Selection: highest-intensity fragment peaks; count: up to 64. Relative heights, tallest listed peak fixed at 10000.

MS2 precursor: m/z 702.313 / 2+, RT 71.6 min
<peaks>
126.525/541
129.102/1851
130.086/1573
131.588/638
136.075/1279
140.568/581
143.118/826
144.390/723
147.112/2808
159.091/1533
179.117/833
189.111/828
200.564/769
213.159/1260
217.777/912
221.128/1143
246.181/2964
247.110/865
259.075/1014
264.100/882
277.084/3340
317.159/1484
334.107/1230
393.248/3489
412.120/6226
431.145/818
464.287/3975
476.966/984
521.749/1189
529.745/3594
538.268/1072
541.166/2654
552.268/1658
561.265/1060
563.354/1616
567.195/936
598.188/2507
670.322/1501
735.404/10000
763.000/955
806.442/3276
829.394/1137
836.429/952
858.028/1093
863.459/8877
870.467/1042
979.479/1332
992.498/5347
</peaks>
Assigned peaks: 129.102 -> y1-H2O, 130.086 -> y1-NH3, 147.112 -> y1, 246.181 -> y2, 259.075 -> int(M(+15.99)E-H2O), 277.084 -> int(M(+15.99)E), 334.107 -> int(M(+15.99)EG), 393.248 -> y3, 412.120 -> b3, 464.287 -> y4, 541.166 -> b4, 561.265 -> y11-H2O++, 563.354 -> y5, 598.188 -> b5, 735.404 -> y7, 806.442 -> y8, 863.459 -> y9, 992.498 -> y10
Peptide call: C(+47.98)LM(+15.99)EGAGDVAFVK
Assignment confidence: probable, 85%
Also possible: something else, outside chance, 15%
Mods: trioxidation on C1 and oxidation on M3
Chemical formula: C58H94N14O22S2
Bonds covered: 9 of 12
Organism: Bos taurus
Neutral mass: 1402.611 Da
Order not fixed by the main ion series: C1-M3, G7-D8

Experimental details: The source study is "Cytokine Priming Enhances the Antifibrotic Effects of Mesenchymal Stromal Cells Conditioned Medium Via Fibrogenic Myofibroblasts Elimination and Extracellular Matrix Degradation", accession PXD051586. Sample: Homo sapiens. The sample: strain: adipose-derived mesenchymal stromal cells; material: conditioned medium; treatment: none (resting); extract: proteins retained on 3 kDa filter. Proteolysis was carried out with trypsin. Acquisition instrument: Orbitrap Fusion.